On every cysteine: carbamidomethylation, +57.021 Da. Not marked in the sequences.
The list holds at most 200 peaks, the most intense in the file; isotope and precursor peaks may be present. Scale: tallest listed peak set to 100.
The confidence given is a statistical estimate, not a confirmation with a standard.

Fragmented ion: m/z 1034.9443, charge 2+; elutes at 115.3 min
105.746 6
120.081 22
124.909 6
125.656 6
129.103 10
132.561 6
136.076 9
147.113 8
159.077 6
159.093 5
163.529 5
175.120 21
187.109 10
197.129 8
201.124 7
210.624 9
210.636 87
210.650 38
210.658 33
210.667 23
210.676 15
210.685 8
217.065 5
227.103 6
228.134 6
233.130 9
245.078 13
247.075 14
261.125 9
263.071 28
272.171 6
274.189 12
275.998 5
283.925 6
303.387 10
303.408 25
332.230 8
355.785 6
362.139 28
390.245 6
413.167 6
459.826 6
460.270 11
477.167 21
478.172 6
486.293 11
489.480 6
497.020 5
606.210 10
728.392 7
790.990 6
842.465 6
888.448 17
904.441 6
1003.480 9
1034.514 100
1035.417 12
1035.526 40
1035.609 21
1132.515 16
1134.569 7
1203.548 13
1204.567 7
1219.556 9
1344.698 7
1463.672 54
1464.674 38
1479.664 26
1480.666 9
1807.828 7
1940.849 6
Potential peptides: {"M[Oxidation]DVDEPYAEDNWQWVR": "secure, 99%"}
Molecular formula: C91H125N23O31S | Calculated monoisotopic mass: 2067.8633 Da | Precursor error: +5.2 ppm | Cleavages seen: 11 of 15 | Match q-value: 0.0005 | Precursor neutral mass: 2067.874 Da | Order not fixed by the main ion series: M1-D2, P6-Y7, N11-Q13
Matched peaks:
136.08  imm(Y)
159.09  imm(W)
175.12  y1
263.07  b2
274.19  y2
362.14  b3
413.17  b4-CH4SO
460.27  y3
477.17  b4
478.17  b4 iso1
606.21  b5
888.45  y6
1003.48  y7
1132.52  y8
1203.55  y9
1463.67  y11
1464.67  y11 iso1

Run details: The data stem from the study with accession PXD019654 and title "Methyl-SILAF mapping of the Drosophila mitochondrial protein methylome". Organism: Drosophila melanogaster. Cleaved with trypsin. Precursors were fragmented using HCD.